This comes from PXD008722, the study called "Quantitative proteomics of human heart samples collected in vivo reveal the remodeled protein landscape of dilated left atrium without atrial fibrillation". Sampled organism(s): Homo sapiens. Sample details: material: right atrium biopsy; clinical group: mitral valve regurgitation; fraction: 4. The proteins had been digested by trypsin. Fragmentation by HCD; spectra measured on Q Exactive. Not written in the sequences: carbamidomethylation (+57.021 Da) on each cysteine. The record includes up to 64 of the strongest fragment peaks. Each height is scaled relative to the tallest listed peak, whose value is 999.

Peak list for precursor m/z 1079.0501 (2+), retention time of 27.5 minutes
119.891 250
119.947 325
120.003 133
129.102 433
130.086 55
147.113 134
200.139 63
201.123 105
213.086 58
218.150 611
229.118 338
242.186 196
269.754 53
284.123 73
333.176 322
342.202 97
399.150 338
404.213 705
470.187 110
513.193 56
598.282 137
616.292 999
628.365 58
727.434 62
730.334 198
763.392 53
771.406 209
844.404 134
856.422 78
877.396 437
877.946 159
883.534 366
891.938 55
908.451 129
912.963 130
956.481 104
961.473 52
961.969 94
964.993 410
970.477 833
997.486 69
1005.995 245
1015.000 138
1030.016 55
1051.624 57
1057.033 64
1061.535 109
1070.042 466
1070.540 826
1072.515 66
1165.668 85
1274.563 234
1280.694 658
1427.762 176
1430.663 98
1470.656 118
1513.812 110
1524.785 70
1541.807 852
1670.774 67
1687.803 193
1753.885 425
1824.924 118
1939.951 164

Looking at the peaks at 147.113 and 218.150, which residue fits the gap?
The separation is 71.037, consistent with alanine (A) at residue mass 71.037.

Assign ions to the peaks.
147.113 y1 +K; 218.150 y2 +A; 333.176 y3 +D; 404.213 y4 +A; 616.292 y6 +PD; 730.334 y7 +N; 877.396 y8 +F; 1274.563 y12; 1430.663 y13 +R; 1687.803 y16 +GTV; 844.404 y16²⁺; 908.451 y17²⁺ +K; 964.993 y18²⁺ +L; 229.118 b2 +VE; 342.202 b3 +L; 628.365 b6 +KGT; 727.434 b7 +V; 883.534 b8 +R; 1051.624 b10 +PA; 1165.668 b11 +N; 1280.694 b12 +D; 1427.762 b13 +F; 1541.807 b14 +N; 771.406 b14²⁺; 1753.885 b16 +PD; 1824.924 b17 +A; 912.963 b17²⁺; 1939.951 b18 +D; 970.477 b18²⁺; 1005.995 b19²⁺ +A; 129.102 y1-H2O; 130.086 y1-NH3; 200.139 y2-H2O; 598.282 y6-H2O; 1670.774 y16-NH3; 956.481 y18-NH3²⁺; 1524.785 b14-NH3; 961.473 b18-H2O²⁺; 961.969 b18-NH3²⁺; 997.486 b19-NH3²⁺; 201.123 a2; 1513.812 a14; 1070.042 p-H2O²⁺; 1070.540 p-NH3²⁺; 213.086 int PD; 242.186 int LK; 284.123 int PDA; 399.150 int PDAD; 470.187 int PDADA

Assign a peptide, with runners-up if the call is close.
VELKGTVRPANDFNPDADAK, 0.99

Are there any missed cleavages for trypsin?
Uncut after K4; total 1.

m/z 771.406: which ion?
Ion: b14²⁺. m/z: 771.406. Corresponds to the first 14 residues (VELKGTVRPANDFN), charge 2+.

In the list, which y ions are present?
y1, y2, y3, y4, y6, y7, y8, y12, y13, y16, y17 and y18.

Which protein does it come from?
Annexin A6 (ANXA6, P08133), residues 351 to 370.